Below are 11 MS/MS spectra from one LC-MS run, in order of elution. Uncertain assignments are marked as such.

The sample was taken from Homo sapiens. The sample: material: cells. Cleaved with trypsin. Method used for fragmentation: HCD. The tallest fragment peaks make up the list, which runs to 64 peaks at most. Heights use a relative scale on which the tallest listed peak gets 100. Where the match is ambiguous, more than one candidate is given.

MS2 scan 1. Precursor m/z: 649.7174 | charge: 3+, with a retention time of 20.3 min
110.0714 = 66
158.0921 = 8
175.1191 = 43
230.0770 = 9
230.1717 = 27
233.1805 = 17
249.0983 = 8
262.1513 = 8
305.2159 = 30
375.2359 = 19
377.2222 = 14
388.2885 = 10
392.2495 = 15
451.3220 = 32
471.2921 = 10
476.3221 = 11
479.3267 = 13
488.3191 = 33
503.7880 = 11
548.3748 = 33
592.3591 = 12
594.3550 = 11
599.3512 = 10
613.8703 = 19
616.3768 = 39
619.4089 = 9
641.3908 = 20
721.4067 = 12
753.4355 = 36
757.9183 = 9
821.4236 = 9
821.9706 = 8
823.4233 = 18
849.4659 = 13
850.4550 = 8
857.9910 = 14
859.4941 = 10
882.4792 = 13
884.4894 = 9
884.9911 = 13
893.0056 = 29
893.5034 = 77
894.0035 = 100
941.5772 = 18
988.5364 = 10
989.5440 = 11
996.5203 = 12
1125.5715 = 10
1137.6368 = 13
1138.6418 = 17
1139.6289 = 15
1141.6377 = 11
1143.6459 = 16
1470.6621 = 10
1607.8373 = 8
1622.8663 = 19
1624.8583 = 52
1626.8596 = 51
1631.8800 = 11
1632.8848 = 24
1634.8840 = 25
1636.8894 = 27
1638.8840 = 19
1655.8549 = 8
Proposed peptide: [TMTpro]-SISEQRPPQAPK[TMTpro] selected as M+1
Confidence: high, 90%
Runners-up: none close
Calculated mass: 1945.1242 Da
Protein match: NHS-like protein 3 (NHSL3, Q9P206)
Fragment assignments: {"tag ion": 305.2159, "b1": 392.2495, "y1": 451.3220, "y6 2+": 471.2921, "y2": 548.3748, "b3": 592.3591, "y3": 619.4089, "b4": 721.4067, "b5": 849.4659, "y6": 941.5772, "b6-NH3": 988.5364, "b6-NH3 isotope": 989.5440}

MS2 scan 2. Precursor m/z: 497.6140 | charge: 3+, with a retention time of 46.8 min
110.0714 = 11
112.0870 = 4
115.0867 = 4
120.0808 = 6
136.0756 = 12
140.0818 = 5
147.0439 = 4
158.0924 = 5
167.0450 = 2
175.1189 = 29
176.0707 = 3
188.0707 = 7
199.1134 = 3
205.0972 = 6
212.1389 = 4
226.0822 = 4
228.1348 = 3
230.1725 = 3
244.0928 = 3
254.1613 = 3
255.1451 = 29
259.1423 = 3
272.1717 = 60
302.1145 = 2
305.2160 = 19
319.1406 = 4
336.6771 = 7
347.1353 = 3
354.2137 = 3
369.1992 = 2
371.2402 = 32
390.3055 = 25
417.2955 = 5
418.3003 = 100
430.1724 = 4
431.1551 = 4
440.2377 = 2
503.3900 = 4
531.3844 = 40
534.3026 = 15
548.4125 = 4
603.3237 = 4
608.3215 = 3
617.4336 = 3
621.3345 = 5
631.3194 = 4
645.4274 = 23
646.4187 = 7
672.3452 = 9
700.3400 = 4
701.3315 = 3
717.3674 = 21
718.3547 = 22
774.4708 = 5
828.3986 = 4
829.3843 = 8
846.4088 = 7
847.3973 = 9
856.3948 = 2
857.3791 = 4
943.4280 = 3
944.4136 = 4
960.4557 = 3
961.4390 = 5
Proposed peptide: [TMTpro]-LLNENS[Dehydrated]YVPR
Confidence: moderate, 80%
Runners-up: another sequence or form (very low, 20%)
Fragment assignments: {"imm R-NH3": 112.0870, "imm Y": 136.0756, "y1-NH3": 158.0924, "y1": 175.1189, "int. NE-H2O": 226.0822, "int. LN": 228.1348, "int. NE": 244.0928, "y2-H2O": 254.1613, "y2-NH3": 255.1451, "y4-NH3 2+": 259.1423, "y2": 272.1717, "tag ion": 305.2160, "int. NS[Dehydrated]Y": 347.1353, "y3-NH3": 354.2137, "y3": 371.2402, "a1": 390.3055, "b1": 418.3003, "a2": 503.3900, "b2": 531.3844, "y4": 534.3026, "y5": 603.3237, "a3": 617.4336, "b3": 645.4274, "y6-NH3": 700.3400, "y6": 717.3674, "b4": 774.4708, "y7-H2O": 828.3986, "y7-NH3": 829.3843, "y7": 846.4088, "y8-NH3": 943.4280, "y8": 960.4557}

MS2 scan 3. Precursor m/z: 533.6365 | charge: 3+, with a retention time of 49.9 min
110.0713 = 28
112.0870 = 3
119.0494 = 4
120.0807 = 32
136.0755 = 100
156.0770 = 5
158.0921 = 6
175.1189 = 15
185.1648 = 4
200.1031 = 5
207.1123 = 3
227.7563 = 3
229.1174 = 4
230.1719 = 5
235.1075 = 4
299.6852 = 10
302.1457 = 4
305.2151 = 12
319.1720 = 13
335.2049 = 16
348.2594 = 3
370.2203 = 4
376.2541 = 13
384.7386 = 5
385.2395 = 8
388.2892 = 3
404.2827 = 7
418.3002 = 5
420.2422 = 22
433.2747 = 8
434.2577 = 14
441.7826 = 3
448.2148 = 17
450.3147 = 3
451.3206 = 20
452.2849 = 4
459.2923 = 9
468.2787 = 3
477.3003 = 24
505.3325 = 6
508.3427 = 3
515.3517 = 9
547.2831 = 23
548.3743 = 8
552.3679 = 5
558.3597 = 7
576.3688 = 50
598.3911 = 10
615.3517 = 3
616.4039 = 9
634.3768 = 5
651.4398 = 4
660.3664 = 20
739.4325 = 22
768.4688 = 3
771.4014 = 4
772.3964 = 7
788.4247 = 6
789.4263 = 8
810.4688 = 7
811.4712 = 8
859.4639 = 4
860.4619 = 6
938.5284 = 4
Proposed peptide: [TMTpro]-ATVYAQLVESGR selected as M+1
Confidence: very high, 99%
Runners-up: none close
Calculated mass: 1596.8796 Da
Protein match: Protein arginine N-methyltransferase 7 (PRMT7, Q9NVM4)
Fragment assignments: {"imm R-NH3": 112.0870, "imm Y": 136.0755, "y1-NH3": 158.0921, "y1": 175.1189, "int. AQ": 200.1031, "int. YA-CO": 207.1123, "int. VE": 229.1174, "int. YA": 235.1075, "y3-NH3": 302.1457, "tag ion": 305.2151, "y3": 319.1720, "a1": 348.2594, "b1": 376.2541, "y4": 448.2148, "b2-H2O": 459.2923, "b2": 477.3003, "y5": 547.2831, "a3": 548.3743, "b3-H2O": 558.3597, "b3": 576.3688, "y6": 660.3664, "b4": 739.4325, "y7-NH3": 771.4014, "y7": 788.4247, "y7 isotope": 789.4263, "b5": 810.4688, "b5 isotope": 811.4712, "y8": 859.4639, "y8 isotope": 860.4619, "b6": 938.5284}

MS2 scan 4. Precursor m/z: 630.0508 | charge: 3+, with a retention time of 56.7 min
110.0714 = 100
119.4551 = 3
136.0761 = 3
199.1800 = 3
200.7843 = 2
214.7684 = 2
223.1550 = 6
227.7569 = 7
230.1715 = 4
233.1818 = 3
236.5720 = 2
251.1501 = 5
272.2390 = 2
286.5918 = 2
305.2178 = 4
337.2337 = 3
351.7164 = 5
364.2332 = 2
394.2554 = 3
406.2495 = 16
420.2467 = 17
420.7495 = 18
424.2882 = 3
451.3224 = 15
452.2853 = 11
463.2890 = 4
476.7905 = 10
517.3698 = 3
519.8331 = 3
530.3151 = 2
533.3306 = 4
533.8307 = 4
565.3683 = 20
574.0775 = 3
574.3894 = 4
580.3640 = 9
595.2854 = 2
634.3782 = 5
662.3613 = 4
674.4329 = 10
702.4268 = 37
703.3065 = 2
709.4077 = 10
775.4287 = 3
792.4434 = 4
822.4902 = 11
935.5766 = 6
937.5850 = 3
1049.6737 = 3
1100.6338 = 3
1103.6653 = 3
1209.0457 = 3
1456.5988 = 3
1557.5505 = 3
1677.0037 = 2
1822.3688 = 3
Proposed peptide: [TMTpro]-FLHHLIIEEK[TMTpro] selected as M+1
Confidence: very high, 99%
Runners-up: none close
Calculated mass: 1886.1275 Da
Protein match: Structural maintenance of chromosomes flexible hinge domain-containing protein 1 (SMCHD1, A6NHR9)
Fragment assignments: {"imm H": 110.0714, "int. LH-CO": 223.1550, "int. LH": 251.1501, "tag ion": 305.2178, "b3 2+": 351.7164, "int. HLI": 364.2332, "b4 2+": 420.2467, "b4 2+ isotope": 420.7495, "a1": 424.2882, "y1": 451.3224, "b1": 452.2853, "b5 2+": 476.7905, "b6 2+": 533.3306, "b6 2+ isotope": 533.8307, "b2": 565.3683, "y2": 580.3640, "a3": 674.4329, "b3": 702.4268, "y3": 709.4077, "y4": 822.4902, "y5": 935.5766}

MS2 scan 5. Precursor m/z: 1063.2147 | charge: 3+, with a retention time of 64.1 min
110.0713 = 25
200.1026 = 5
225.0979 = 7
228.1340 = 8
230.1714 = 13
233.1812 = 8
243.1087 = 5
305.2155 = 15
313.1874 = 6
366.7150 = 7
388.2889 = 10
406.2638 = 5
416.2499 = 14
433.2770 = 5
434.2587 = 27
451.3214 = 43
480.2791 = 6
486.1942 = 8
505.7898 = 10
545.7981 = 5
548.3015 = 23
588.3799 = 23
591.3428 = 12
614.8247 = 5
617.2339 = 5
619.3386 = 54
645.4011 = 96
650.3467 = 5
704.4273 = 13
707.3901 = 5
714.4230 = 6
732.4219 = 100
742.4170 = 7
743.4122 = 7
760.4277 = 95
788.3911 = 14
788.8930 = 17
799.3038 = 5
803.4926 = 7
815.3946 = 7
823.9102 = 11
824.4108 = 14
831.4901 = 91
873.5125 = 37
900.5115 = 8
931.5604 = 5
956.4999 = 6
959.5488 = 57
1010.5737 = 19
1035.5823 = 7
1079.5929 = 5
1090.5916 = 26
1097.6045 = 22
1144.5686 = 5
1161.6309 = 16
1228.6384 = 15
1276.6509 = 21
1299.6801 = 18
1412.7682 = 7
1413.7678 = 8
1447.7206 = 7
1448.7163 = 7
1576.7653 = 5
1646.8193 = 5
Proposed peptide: [TMTpro]-ENALVQMADGNQAQLAMSHLN[Deamidated]GHK[TMTpro] selected as M+1
Confidence: high, 90%
Runners-up: none close
Calculated mass: 3185.6207 Da
Protein match: Polypyrimidine tract-binding protein 1 (PTBP1, P26599)
Fragment assignments: {"imm H": 110.0713, "int. QA": 200.1026, "int. SH": 225.0979, "int. VQ": 228.1340, "int. NQ": 243.1087, "tag ion": 305.2155, "int. AQL": 313.1874, "a1": 406.2638, "b1": 434.2587, "y1": 451.3214, "y6 2+": 505.7898, "b2": 548.3015, "y2": 588.3799, "a3": 591.3428, "y8 2+": 614.8247, "b3": 619.3386, "y3": 645.4011, "y9 2+": 650.3467, "a4": 704.4273, "b4": 732.4219, "y4-H2O": 742.4170, "y4": 760.4277, "a5": 803.4926, "b5": 831.4901, "y5": 873.5125, "a6": 931.5604, "b6": 959.5488, "y6": 1010.5737, "y7-H2O": 1079.5929, "b7": 1090.5916, "y7": 1097.6045, "b8": 1161.6309, "y8": 1228.6384, "b9": 1276.6509, "y9": 1299.6801, "y10": 1412.7682, "y10 isotope": 1413.7678, "b11": 1447.7206, "b11 isotope": 1448.7163, "b13": 1646.8193}

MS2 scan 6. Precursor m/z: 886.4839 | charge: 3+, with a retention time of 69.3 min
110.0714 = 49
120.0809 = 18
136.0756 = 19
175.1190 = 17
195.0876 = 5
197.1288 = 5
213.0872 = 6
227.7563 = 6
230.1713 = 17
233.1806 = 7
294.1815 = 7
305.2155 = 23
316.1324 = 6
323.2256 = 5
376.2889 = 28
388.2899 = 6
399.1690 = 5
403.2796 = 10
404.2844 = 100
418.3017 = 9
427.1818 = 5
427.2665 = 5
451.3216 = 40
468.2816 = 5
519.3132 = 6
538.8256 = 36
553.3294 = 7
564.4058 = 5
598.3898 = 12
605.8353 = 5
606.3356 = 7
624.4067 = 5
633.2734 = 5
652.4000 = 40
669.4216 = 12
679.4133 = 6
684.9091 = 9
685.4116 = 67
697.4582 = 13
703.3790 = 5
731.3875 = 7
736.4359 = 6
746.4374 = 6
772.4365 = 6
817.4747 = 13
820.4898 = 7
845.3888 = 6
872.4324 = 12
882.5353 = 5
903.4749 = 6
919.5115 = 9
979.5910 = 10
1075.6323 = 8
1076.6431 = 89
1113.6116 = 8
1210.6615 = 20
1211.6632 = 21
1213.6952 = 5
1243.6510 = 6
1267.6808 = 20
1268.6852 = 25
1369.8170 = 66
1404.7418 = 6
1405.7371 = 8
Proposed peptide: [TMTpro]-TFVPAM[Oxidation]TAIHGPPITAPVVC[Carbamidomethyl]TR selected as M+1
Confidence: high, 90%
Runners-up: none close
Calculated mass: 2655.4201 Da
Protein match: Mediator of RNA polymerase II transcription subunit 15 (MED15, Q96RN5)
Fragment assignments: {"imm H": 110.0714, "imm F": 120.0809, "y1": 175.1190, "tag ion": 305.2155, "int. PAM[Oxidation]": 316.1324, "b2": 553.3294, "y11 2+": 605.8353, "y11 2+ isotope": 606.3356, "a3": 624.4067, "b3": 652.4000, "y6": 731.3875, "b5": 820.4898, "y8": 903.4749, "y10": 1113.6116, "y11": 1210.6615, "y11 isotope": 1211.6632, "y12": 1267.6808, "y12 isotope": 1268.6852, "y13": 1404.7418, "y13 isotope": 1405.7371}

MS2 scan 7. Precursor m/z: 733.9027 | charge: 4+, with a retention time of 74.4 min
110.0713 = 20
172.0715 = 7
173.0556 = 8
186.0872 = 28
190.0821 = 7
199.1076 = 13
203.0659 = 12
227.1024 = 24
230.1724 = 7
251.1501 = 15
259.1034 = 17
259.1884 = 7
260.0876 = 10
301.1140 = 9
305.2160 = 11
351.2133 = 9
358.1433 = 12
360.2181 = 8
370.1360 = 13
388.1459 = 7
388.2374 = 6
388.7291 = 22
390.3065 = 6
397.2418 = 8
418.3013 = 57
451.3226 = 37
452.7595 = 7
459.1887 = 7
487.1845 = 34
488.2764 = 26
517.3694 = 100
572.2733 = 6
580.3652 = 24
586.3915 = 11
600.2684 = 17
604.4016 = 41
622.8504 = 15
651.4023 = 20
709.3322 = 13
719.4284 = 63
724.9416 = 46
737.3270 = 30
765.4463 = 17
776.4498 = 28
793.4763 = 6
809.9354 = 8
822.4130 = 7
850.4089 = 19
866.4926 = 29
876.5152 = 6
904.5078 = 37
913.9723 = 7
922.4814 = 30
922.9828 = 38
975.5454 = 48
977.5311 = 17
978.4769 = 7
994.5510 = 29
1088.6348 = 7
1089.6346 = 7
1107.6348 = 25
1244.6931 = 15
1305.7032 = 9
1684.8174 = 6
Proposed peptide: [TMTpro]-LVSDGQALPEMEIHLQTNAEK[TMTpro] selected as M+1
Confidence: very high, 99%
Runners-up: none close
Calculated mass: 2930.5669 Da
Protein match: Heat shock protein 75 kDa, mitochondrial (TRAP1, Q12931)
Fragment assignments: {"imm H": 110.0713, "int. DG": 173.0556, "int. GQ": 186.0872, "int. PE-CO": 199.1076, "int. SD": 203.0659, "int. PE": 227.1024, "int. IH": 251.1501, "int. SDG": 260.0876, "int. DGQ": 301.1140, "tag ion": 305.2160, "int. PEM": 358.1433, "int. SDGQ": 388.1459, "a1": 390.3065, "b1": 418.3013, "y1": 451.3226, "int. PEME": 487.1845, "b2": 517.3694, "y2": 580.3652, "b3-H2O": 586.3915, "int. PEMEI": 600.2684, "b3": 604.4016, "y8 2+": 622.8504, "y3": 651.4023, "b4": 719.4284, "int. PEMEIH": 737.3270, "y4": 765.4463, "b5": 776.4498, "y5": 866.4926, "a6": 876.5152, "b6": 904.5078, "y13-NH3 2+": 913.9723, "y13 2+": 922.4814, "y13 2+ isotope": 922.9828, "b7": 975.5454, "y6-NH3": 977.5311, "y6": 994.5510, "b8": 1088.6348, "y7-H2O": 1089.6346, "y7": 1107.6348, "y8": 1244.6931}

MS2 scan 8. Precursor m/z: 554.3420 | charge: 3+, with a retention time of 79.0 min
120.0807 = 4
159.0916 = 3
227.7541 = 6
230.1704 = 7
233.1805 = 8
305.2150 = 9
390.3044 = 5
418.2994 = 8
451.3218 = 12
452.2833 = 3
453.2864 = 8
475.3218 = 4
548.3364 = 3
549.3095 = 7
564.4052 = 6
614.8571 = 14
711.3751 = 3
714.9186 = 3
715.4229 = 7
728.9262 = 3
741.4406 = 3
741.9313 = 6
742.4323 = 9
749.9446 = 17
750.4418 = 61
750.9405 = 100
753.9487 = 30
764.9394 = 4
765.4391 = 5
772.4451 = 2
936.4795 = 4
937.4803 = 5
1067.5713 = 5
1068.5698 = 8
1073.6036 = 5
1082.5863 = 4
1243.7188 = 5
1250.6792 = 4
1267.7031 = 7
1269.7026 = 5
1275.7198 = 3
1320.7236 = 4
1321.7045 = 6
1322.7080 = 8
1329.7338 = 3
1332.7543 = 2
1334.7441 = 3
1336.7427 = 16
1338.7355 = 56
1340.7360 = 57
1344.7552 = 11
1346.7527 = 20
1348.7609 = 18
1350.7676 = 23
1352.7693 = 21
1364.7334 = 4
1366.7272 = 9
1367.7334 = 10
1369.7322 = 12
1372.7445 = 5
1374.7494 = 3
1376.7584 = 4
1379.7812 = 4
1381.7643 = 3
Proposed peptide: [TMTpro]-LGLSTLGELK[TMTpro] plus a sodium ion in place of a proton (+21.982 Da), site not determined
Confidence: low, 40%
Runners-up: another sequence or form (low, 60%)
Fragment assignments: {"tag ion": 305.2150, "a1": 390.3044, "b1": 418.2994, "y1": 451.3218, "b2": 475.3218, "precursor-H2O 3+": 548.3364, "y2": 564.4052, "y3": 715.4229, "y4": 772.4451, "y7": 1073.6036, "y9": 1243.7188}

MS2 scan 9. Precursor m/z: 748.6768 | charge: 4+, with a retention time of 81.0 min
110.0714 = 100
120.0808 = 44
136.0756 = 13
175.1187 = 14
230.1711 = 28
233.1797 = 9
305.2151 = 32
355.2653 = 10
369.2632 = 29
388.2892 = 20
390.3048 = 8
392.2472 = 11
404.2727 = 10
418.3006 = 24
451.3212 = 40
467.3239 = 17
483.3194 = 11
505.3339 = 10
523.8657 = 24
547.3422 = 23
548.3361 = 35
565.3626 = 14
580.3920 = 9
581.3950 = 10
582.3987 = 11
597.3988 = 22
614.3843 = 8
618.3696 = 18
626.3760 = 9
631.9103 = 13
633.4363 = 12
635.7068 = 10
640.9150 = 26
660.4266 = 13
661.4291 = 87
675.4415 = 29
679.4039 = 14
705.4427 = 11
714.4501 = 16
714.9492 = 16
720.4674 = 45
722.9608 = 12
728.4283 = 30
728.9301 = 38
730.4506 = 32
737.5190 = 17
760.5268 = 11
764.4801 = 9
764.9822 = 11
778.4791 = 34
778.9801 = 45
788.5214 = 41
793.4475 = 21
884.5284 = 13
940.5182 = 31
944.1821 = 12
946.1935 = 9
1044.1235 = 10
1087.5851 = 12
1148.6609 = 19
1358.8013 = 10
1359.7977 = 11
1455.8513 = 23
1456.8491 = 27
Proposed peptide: [TMTpro]-K[TMTpro]PVLFSFQPNHFFNNNK[TMTpro] selected as M+1
Confidence: high, 85%
Runners-up: [TMTpro]-K[TMTpro]PVLFSFQPN[Deamidated]HFFNNNK[TMTpro] (very low, 15%)
A deamidated peptide is hard to tell from a heavier isotope of the unmodified one.
Calculated mass: 2989.6748 Da
Protein match: Intermembrane lipid transfer protein VPS13A (VPS13A, Q96RL7)
Fragment assignments, taking the likeliest candidate: {"imm H": 110.0714, "imm F": 120.0808, "tag ion": 305.2151, "b1 2+": 369.2632, "y1": 451.3212, "b3 2+": 467.3239, "b4 2+": 523.8657, "y2-NH3": 548.3361, "y2": 565.3626, "b5 2+": 597.3988, "b6-H2O 2+": 631.9103, "b6 2+": 640.9150, "y3": 679.4039, "b7-H2O 2+": 705.4427, "b7 2+": 714.4501, "b7 2+ isotope": 714.9492, "b1": 737.5190, "b8 2+": 778.4791, "b8 2+ isotope": 778.9801, "y4": 793.4475, "y5": 940.5182, "y6": 1087.5851}

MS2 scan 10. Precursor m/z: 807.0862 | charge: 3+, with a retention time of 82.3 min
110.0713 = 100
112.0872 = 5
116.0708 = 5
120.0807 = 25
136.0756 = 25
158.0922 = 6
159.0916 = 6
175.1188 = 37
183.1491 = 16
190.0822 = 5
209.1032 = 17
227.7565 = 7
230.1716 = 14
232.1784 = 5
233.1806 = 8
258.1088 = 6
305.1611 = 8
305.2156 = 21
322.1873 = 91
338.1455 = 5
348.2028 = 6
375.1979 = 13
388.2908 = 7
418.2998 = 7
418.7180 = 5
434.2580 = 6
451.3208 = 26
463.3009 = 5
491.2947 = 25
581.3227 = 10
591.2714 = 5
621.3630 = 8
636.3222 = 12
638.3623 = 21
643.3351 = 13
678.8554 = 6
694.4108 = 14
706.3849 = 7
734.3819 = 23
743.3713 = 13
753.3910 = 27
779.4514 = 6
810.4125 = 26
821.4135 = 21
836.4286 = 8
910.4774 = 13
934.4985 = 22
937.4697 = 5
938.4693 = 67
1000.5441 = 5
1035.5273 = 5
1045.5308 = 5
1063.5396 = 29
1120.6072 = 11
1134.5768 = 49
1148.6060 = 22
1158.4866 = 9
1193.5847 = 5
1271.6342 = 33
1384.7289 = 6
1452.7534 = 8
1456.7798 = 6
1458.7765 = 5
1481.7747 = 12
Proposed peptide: [TMTpro]-WFN[Deamidated]GQPIHAELSPVTDFR
Confidence: very high, 99%
Runners-up: none close
Calculated mass: 2418.2293 Da
Protein match: Splicing factor U2AF 35 kDa subunit (U2AF1, Q01081)
Fragment assignments: {"imm H": 110.0713, "imm R-NH3": 112.0872, "imm F": 120.0807, "y1-NH3": 158.0922, "imm W": 159.0916, "y1": 175.1188, "int. HA": 209.1032, "y2-NH3": 305.1611, "tag ion": 305.2156, "y2": 322.1873, "int. HAE": 338.1455, "int. PIH": 348.2028, "a1": 463.3009, "b1": 491.2947, "y11 2+": 636.3222, "b2": 638.3623, "b8 2+": 643.3351, "b9 2+": 678.8554, "y6": 734.3819, "b10 2+": 743.3713, "b3": 753.3910, "b4": 810.4125, "y7": 821.4135, "a5": 910.4774, "y8": 934.4985, "b5": 938.4693, "b6": 1035.5273, "y9-H2O": 1045.5308, "y9": 1063.5396, "a7": 1120.6072, "y10": 1134.5768, "b7": 1148.6060, "y11": 1271.6342, "y12": 1384.7289, "y13": 1481.7747}

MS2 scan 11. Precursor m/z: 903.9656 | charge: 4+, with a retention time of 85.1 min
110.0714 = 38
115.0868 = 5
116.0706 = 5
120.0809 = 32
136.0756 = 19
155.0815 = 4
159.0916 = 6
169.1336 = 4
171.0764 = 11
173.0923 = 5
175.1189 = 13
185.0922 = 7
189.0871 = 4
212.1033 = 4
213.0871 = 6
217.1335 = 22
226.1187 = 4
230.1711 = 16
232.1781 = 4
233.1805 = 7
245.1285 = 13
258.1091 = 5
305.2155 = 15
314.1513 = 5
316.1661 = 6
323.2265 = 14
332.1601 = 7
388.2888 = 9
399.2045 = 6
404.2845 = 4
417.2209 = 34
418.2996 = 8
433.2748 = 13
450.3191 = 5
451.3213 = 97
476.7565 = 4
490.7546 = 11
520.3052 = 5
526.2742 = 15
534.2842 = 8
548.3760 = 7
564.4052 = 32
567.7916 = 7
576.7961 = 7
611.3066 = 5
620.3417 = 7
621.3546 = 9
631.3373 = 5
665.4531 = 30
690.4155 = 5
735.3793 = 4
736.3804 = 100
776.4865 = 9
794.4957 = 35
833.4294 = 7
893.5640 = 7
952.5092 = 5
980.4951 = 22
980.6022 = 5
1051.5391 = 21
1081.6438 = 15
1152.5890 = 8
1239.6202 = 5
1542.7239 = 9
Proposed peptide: [TMTpro]-QSTDPFATSSTDPFSAANNSSITSVETLK[TMTpro] selected as M+1
Confidence: high, 95%
Runners-up: none close
Calculated mass: 3610.8136 Da
Protein match: Epidermal growth factor receptor substrate 15 (EPS15, P42566)
Fragment assignments: {"imm F": 120.0809, "int. AT-H2O": 155.0815, "int. ST-H2O": 171.0764, "int. AT": 173.0923, "int. DP-CO": 185.0922, "int. ST": 189.0871, "int. DP": 213.0871, "int. PF-CO": 217.1335, "int. PF": 245.1285, "tag ion": 305.2155, "int. PFS-H2O": 314.1513, "int. PFA": 316.1661, "int. PFS": 332.1601, "b1": 433.2748, "y1": 451.3213, "b2": 520.3052, "y2": 564.4052, "b3": 621.3546, "y3": 665.4531, "b4": 736.3804, "y4-H2O": 776.4865, "y4": 794.4957, "b5": 833.4294, "y5": 893.5640, "a6": 952.5092, "b6": 980.4951, "y6": 980.6022, "b7": 1051.5391, "y7": 1081.6438, "b8": 1152.5890, "b9": 1239.6202, "b12": 1542.7239}